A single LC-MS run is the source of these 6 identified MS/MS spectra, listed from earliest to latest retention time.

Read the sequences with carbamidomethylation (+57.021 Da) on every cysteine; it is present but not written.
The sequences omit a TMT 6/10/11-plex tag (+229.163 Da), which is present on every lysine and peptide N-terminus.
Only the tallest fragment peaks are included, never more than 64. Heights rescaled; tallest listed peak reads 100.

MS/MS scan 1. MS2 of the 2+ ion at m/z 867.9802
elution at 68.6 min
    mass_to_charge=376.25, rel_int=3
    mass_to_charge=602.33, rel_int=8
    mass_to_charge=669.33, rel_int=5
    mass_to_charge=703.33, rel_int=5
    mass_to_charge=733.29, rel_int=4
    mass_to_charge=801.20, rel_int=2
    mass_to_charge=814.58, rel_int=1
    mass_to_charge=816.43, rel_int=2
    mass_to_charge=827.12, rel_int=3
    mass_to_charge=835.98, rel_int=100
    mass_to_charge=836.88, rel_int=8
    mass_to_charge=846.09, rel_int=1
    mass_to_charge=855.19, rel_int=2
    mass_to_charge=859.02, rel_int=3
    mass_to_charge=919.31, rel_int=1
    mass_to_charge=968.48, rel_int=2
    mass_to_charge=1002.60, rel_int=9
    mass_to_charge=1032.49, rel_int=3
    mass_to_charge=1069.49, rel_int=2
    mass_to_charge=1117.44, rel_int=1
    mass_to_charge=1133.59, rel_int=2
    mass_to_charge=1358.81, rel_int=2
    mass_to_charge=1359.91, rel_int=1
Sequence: M[Oxidation]LQDWITPEK [99%]
Modifications: oxidation on M1; Intensity explained: 21%; Cleavages seen: 4 of 9; Protein: Glutamyl aminopeptidase (Enpep, P16406); Observed mass: 1733.946 Da; Order not fixed by the main ion series: M1-D4, W5-I6, P8-E9
Explained peaks: 1002.60 (y6); 602.33 (y3); 703.33 (y4); 733.29 (b4); 376.25 (y1); 859.02 (precursor-H2O++); 1032.49 (b6); 1133.59 (b7)

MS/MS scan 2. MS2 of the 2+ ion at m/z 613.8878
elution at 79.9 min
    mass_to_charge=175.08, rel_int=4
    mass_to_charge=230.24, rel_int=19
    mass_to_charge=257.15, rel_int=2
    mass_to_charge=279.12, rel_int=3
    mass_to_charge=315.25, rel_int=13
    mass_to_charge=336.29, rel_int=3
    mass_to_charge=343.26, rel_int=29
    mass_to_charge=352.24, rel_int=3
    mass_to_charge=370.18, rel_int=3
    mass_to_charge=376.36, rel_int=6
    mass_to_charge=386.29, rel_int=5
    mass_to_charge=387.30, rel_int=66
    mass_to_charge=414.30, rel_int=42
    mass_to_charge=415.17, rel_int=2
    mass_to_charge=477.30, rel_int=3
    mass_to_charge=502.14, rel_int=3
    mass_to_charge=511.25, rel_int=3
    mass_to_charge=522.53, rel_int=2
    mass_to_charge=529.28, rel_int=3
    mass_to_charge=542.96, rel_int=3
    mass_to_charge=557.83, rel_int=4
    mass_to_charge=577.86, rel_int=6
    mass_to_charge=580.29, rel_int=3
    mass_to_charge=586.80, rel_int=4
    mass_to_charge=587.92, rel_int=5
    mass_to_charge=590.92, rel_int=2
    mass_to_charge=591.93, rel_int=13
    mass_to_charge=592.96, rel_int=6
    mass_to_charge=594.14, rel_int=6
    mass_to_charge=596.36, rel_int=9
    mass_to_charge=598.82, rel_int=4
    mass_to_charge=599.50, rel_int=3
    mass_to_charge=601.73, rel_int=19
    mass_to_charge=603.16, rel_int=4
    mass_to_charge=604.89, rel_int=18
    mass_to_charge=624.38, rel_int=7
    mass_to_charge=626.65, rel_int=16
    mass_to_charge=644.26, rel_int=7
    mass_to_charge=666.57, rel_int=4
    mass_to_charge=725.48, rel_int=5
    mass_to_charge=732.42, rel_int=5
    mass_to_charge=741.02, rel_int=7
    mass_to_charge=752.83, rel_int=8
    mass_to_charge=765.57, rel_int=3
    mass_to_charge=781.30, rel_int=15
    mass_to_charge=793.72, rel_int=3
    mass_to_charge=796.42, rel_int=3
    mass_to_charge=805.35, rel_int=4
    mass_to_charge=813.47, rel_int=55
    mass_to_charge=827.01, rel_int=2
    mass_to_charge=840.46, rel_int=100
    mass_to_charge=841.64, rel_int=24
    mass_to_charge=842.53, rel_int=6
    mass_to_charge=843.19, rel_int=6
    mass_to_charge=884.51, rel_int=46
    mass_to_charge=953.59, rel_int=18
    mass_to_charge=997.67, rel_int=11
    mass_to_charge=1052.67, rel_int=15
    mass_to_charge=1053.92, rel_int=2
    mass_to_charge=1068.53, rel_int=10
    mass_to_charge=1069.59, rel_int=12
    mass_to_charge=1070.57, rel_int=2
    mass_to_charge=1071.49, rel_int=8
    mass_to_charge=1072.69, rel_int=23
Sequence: LAPITDLVR [99%]
Modifications: only the fixed ones; Intensity explained: 61%; Cleavages seen: 8 of 8; Protein: Complement component C6 (C6, E9Q6D8); Observed mass: 1225.761 Da; Order not fixed by the main ion series: none
Explained peaks: 840.46 (b6); 387.30 (y3); 813.47 (y7); 884.51 (y8); 414.30 (b2); 343.26 (b1); 841.64 (b6 13C); 604.89 (precursor-H2O++); 953.59 (b7); 1052.67 (b8); 315.25 (a1); 624.38 (b4); 386.29 (a2); 725.48 (b5); 175.08 (y1); 370.18 (y3-NH3); 796.42 (y7-NH3); 511.25 (b3); 257.15 (y2-NH3); 415.17 (b2 13C)

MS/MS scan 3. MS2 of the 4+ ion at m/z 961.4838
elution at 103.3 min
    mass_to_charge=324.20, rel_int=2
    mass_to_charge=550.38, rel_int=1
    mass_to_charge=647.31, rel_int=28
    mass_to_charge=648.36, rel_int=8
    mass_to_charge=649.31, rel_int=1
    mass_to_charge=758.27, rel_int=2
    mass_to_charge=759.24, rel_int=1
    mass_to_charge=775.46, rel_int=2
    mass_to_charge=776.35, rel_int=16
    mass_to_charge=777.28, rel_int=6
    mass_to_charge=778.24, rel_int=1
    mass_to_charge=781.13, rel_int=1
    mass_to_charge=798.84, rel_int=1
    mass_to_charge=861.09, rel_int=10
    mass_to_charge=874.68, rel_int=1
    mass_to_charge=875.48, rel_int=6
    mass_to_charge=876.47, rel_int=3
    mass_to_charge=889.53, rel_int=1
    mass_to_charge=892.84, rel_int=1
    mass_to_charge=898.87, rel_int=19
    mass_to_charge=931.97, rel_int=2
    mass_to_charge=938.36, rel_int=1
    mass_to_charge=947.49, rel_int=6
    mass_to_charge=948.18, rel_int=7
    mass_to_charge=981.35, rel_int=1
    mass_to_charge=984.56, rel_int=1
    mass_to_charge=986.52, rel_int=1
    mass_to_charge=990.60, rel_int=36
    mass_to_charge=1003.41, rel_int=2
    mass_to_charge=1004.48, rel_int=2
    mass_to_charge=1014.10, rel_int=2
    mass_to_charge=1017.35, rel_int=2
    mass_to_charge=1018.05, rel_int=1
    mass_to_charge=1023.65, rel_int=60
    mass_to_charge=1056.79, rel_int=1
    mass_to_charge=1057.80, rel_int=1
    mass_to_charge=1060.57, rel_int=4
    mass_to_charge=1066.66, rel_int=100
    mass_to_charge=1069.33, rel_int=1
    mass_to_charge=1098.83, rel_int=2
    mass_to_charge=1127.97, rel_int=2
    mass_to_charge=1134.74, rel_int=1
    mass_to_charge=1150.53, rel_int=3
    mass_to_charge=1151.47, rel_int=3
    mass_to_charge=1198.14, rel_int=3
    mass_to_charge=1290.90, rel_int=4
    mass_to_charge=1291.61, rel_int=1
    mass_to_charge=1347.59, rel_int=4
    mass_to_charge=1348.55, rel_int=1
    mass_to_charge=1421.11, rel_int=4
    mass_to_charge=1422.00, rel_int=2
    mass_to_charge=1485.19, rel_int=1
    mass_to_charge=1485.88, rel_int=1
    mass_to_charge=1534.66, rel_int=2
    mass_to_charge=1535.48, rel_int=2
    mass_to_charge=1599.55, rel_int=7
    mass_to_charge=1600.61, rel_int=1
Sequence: DNGFVHIHTPVLTSNDCEGAGELFQVEPSSK [99%]
Modifications: only the fixed ones; Intensity explained: 65%; Cleavages seen: 6 of 30; Protein: Asparaginyl-tRNA synthetase (Nars2, Q8BGV0); Observed mass: 3841.906 Da; Order not fixed by the main ion series: D1-E22, P28-K31
Explained peaks: 1066.66 (b27+++); 1023.65 (b26+++); 647.31 (y4); 776.35 (y5); 861.09 (b22+++); 648.36 (y4 13C); 875.48 (y6); 947.49 (b24+++); 777.28 (y5 13C); 1421.11 (b24++); 876.47 (y6 13C); 1150.53 (y8); 1534.66 (b26++); 1003.41 (y7)

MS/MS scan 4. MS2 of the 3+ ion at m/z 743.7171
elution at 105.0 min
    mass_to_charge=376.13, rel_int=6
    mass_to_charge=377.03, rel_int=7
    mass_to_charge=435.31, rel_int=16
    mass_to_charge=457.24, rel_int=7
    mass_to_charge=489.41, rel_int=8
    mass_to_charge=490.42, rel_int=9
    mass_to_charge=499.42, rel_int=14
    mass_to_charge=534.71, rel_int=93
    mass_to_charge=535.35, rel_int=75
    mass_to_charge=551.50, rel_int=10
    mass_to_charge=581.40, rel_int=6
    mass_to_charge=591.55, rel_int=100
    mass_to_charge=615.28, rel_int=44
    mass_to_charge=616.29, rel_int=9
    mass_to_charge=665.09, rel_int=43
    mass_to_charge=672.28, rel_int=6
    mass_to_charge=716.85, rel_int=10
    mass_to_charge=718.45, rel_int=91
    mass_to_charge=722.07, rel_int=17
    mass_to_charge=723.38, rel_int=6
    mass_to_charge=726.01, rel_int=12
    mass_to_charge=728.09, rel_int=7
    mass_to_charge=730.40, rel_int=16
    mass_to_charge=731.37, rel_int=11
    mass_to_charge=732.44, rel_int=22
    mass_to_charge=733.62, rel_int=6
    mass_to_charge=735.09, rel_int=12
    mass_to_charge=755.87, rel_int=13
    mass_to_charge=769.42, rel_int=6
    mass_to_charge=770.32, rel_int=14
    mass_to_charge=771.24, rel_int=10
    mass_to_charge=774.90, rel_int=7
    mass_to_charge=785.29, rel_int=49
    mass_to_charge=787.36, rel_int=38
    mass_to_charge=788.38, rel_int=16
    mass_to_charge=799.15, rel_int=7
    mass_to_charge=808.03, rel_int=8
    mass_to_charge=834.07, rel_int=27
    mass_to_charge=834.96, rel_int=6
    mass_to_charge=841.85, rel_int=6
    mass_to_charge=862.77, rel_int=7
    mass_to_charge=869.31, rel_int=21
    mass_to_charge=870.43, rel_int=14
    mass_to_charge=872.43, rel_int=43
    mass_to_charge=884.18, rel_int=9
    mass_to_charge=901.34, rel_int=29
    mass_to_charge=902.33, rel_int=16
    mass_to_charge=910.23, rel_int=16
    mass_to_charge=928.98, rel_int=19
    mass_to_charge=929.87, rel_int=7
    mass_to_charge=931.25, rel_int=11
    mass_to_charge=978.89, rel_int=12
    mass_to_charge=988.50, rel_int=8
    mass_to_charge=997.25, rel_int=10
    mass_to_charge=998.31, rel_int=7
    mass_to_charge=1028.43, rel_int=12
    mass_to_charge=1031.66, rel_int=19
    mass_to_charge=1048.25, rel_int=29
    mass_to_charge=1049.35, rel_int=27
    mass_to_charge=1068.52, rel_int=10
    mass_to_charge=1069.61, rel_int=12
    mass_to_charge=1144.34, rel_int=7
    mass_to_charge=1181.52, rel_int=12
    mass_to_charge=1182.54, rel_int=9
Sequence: DQPSLVQAIFNGDPDEVR [99%]
Modifications: only the fixed ones; Intensity explained: 47%; Cleavages seen: 8 of 17; Protein: Serine/threonine-protein phosphatase 6 regulatory ankyrin repeat subunit A (Ankrd28, Q505D1); Observed mass: 2228.129 Da; Order not fixed by the main ion series: D1-V6, Q7-A8, G12-D13, P14-E16
Explained peaks: 591.55 (b9++); 534.71 (b8++); 615.28 (y5); 665.09 (b10++); 787.36 (y7); 901.34 (y8); 1048.25 (y9); 869.31 (b6); 722.07 (b11++); 730.40 (y6 or y13++); 902.33 (y8 13C); 788.38 (y7 13C); 870.43 (b6 13C); 770.32 (b5 or y7-NH3); 978.89 (b16++); 1028.43 (b17++); 1181.52 (b9); 1068.52 (b8); 1182.54 (b9 13C); 616.29 (y5 13C); 808.03 (b13++); 581.40 (y10++); 769.42 (y7-H2O)

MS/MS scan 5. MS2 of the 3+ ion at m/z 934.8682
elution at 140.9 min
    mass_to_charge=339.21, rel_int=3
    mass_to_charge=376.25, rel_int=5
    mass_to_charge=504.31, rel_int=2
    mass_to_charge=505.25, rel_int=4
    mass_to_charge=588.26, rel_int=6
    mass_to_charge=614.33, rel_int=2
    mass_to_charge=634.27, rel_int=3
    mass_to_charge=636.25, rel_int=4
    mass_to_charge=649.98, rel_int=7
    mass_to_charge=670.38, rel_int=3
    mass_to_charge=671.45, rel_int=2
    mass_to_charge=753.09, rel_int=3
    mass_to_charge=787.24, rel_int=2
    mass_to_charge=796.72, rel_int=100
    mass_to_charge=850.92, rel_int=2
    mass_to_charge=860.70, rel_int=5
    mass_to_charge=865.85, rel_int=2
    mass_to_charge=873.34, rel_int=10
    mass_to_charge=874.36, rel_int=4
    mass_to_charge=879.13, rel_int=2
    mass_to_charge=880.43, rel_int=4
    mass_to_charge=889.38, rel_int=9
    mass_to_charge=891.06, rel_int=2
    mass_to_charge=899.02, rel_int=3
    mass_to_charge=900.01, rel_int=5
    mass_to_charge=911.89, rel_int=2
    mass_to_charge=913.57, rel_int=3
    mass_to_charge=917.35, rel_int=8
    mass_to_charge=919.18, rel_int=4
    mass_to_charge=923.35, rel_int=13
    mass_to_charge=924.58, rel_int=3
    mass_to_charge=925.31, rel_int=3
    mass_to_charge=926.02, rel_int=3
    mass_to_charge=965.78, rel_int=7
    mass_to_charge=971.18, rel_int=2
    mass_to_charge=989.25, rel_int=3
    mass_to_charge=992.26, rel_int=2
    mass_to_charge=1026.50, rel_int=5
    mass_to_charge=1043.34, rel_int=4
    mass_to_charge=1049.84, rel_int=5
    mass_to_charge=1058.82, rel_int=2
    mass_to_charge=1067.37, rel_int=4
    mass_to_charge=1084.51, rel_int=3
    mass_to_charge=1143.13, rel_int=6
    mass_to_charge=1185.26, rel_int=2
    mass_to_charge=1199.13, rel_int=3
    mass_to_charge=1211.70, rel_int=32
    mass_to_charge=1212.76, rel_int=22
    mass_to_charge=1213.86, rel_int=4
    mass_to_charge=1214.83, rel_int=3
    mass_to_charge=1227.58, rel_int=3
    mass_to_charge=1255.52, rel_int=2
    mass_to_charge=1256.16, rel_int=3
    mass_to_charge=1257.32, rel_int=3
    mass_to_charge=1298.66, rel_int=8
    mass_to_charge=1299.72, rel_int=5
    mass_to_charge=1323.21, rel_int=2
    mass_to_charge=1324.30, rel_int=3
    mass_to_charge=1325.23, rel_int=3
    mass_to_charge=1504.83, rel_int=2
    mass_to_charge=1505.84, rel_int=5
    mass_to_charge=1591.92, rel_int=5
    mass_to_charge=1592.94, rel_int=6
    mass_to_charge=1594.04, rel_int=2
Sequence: NMLPSTPLQPPVPNLLEDIQK [90%]
Modifications: only the fixed ones; Intensity explained: 56%; Cleavages seen: 8 of 20; Protein: Protein transport protein Sec24A (Sec24a, Q3U2P1); Observed mass: 2801.583 Da; Order not fixed by the main ion series: N1-L3, P4-T6, P10-V12, P13-I19
Explained peaks: 796.72 (y12++); 1211.70 (b9); 1212.76 (b9 13C); 873.34 (b6); 917.35 (y14++); 1298.66 (y9); 649.98 (y9++); 588.26 (b3); 860.70 (y13++); 1591.92 (y12); 1299.72 (y9 13C); 376.25 (y1); 874.36 (b6 13C); 1084.51 (b18-H2O++); 504.31 (y2); 1504.83 (b12)

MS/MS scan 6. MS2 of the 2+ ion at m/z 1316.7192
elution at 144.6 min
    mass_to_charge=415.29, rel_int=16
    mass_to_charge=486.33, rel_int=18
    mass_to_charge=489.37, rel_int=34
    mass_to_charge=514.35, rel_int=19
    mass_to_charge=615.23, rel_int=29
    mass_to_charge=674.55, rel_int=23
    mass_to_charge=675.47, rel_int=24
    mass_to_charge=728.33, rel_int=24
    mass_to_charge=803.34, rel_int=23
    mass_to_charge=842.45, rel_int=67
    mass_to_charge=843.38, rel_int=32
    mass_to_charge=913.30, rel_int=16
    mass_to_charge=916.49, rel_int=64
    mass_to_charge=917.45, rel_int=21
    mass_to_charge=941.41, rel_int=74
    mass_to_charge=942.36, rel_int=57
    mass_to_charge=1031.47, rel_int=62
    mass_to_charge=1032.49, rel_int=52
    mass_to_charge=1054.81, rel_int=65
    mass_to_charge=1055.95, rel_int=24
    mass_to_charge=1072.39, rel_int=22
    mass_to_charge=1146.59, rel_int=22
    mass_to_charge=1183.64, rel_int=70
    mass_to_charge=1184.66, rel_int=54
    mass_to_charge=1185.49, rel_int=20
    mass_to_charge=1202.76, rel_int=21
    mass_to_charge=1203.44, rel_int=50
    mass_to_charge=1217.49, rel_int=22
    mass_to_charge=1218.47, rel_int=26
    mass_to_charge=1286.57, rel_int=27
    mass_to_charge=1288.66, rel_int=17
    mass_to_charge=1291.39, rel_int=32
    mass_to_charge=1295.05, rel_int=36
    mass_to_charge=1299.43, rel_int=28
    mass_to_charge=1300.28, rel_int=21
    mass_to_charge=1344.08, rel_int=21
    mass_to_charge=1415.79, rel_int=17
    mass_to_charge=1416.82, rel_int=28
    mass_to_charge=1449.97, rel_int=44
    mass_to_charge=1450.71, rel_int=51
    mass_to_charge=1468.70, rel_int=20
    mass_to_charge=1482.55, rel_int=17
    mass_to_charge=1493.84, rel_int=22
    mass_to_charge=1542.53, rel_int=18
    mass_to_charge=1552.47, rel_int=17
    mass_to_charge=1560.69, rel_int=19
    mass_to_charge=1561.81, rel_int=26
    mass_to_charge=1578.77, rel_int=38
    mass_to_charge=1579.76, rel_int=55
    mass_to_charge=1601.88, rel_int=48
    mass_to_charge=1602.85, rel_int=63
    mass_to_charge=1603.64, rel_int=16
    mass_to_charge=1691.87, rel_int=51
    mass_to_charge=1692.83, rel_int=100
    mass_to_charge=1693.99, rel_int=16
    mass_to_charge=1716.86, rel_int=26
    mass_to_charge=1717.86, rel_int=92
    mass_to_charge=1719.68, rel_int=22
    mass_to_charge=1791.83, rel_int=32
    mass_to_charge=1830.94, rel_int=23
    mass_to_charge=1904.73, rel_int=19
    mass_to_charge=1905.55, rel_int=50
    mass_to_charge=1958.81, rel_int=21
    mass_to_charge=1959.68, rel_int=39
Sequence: GAGVTLNVLEMTADDLENALK [99%]
Modifications: only the fixed ones; Intensity explained: 54%; Cleavages seen: 15 of 20; Observed mass: 2631.424 Da; Order not fixed by the main ion series: G1-G3, M11-T12, N18-A19, L20-K21
Explained peaks: 941.41 (b8); 1183.64 (b10); 842.45 (b7); 1054.81 (b9); 916.49 (y6); 1031.47 (y7); 942.36 (b8 13C); 1184.66 (b10 13C); 1032.49 (y7 13C); 1691.87 (y13); 1601.88 (b14); 1449.97 (y11); 1578.77 (y12); 489.37 (y2); 843.38 (b7 13C); 615.23 (b5); 1561.81 (y12-NH3); 1716.86 (b15); 728.33 (b6); 1055.95 (b9 13C); 803.34 (y5); 674.55 (y4); 1217.49 (y9); 1146.59 (y8); 917.45 (y6 13C); 1958.81 (b17); 1468.70 (b13-H2O); 514.35 (b4); 1904.73 (y15); 1560.69 (y12-H2O); 486.33 (a4); 1415.79 (b12); 415.29 (b3)

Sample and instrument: Species: Mus musculus. Liver proteomes from male and female mice of 58 Collaborative Cross inbred strains were profiled to study genetic and sex regulation of protein abundance and map protein QTLs. Samples were multiplexed in twelve TMT11plex sets with a pooled reference channel, each fractionated before LC-MS/MS. The sample: material: liver; strain: Collaborative Cross inbred strains (mixed); mixed: 10 Collaborative Cross mice of both sexes plus pooled reference channel. Digestion enzyme: trypsin. Acquisition details: instrument Orbitrap Fusion Lumos, fragmentation CID. Fragment masses are of low resolution, good to about 0.5 m/z.